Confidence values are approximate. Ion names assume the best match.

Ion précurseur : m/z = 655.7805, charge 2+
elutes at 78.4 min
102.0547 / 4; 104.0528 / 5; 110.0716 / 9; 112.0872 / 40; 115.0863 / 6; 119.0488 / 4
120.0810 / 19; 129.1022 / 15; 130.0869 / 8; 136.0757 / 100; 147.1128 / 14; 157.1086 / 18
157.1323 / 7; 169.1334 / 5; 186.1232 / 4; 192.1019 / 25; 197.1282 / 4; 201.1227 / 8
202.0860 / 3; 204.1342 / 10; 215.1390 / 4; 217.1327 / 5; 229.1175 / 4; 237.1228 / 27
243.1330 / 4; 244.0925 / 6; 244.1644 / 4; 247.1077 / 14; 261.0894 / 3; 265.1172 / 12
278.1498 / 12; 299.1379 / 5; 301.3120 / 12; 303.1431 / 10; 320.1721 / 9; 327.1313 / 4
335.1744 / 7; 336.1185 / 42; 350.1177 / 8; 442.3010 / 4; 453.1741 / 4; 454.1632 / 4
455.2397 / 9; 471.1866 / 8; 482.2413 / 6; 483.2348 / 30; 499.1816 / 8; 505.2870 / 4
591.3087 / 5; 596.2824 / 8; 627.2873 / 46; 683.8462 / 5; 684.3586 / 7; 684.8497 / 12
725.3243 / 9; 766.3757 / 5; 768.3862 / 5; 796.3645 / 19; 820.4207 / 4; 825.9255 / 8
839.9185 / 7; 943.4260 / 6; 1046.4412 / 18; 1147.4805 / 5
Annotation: 147.1128: y1, 204.1342: y2, 335.1744: y3, 482.2413: y4, 596.2824: y5, 725.3243: y6, 796.3645: y7, 943.4260: y8, 1046.4412: y9, 1147.4805: y10, 265.1172: b2, 129.1022: y1-H2O, 130.0869: y1-NH3, 186.1232: y2-H2O, 247.1077: b2-H2O, 350.1177: b3-H2O, 237.1228: a2, 102.0547: Imm-E, 104.0528: Imm-M, 120.0810: Imm-F, 136.0757: Imm-Y
Candidates, best first: {"YTCFAENFMGK": 0.99}
Modified residues: none
Chemical formula: C59H83N13O17S2
Calculated mass: 1309.5471 Da
Mass error: -0.5 ppm
Matched intensity: 43%
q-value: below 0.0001
Source protein: Contactin-2 (Cntn2, Q61330)
Taxon: Mus musculus
Precursor neutral mass: 1309.546 Da
Order not fixed by the main ion series: none

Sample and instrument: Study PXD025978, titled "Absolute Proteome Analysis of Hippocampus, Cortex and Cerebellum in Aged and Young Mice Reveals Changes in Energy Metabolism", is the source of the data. Biological source: Mus musculus. enzyme=trypsin. Run on Q Exactive HF, fragmented with HCD.